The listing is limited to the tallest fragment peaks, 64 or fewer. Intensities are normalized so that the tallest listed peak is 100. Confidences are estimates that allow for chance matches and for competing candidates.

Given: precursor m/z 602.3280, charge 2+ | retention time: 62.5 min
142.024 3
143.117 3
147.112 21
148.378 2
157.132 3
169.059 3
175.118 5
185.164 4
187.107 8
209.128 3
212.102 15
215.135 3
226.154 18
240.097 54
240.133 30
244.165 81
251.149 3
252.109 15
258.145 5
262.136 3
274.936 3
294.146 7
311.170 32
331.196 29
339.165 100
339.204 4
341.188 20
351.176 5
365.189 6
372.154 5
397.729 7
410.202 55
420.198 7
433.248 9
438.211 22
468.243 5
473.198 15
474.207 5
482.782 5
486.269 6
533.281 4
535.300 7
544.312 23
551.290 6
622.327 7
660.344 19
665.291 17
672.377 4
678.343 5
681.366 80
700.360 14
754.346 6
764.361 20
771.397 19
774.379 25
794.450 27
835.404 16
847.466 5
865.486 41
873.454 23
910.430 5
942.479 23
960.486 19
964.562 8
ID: [-17.0265]-QQVALHNVSPK
Certainty: tentative, 50%
Lower-ranked matches: [-17.0265]-QQVAIHNVSPK (tentative, 50%)
The I/L forms fit the peaks equally well.
Ion assignments (first sequence):
142.024 3 unknown
143.117 3 unknown
147.112 21 y1
148.378 2 unknown
157.132 3 unknown
169.059 3 unknown
175.118 5 unknown
185.164 4 unknown
187.107 8 int. VS
209.128 3 unknown
212.102 15 a2
215.135 3 unknown
226.154 18 y2-H2O
240.097 54 b2
240.133 30 unknown
244.165 81 y2
251.149 3 int. LH
252.109 15 int. HN
258.145 5 unknown
262.136 3 unknown
274.936 3 unknown
294.146 7 unknown
311.170 32 a3
331.196 29 y3
339.165 100 b3
339.204 4 unknown
341.188 20 y6^2
351.176 5 int. HNV
365.189 6 int. LHN
372.154 5 unknown
397.729 7 y7^2
410.202 55 b4
420.198 7 unknown
433.248 9 y8^2
438.211 22 int. HNVS
468.243 5 unknown
473.198 15 unknown
474.207 5 unknown
482.782 5 y9^2
486.269 6 unknown
533.281 4 unknown
535.300 7 unknown
544.312 23 y5
551.290 6 unknown
622.327 7 unknown
660.344 19 b6
665.291 17 unknown
672.377 4 unknown
678.343 5 unknown
681.366 80 y6
700.360 14 unknown
754.346 6 unknown
764.361 20 unknown
771.397 19 unknown
774.379 25 b7
794.450 27 y7
835.404 16 unknown
847.466 5 unknown
865.486 41 y8
873.454 23 b8
910.430 5 unknown
942.479 23 b9-H2O
960.486 19 b9
964.562 8 y9

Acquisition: Sample details: organism: Bdellovibrio bacteriovorus; material: cells; extract: whole cell extract; method: Q Exactive, HCD, 120 min gradient. Digestion protease: trypsin. The technique used to fragment the peptides was HCD.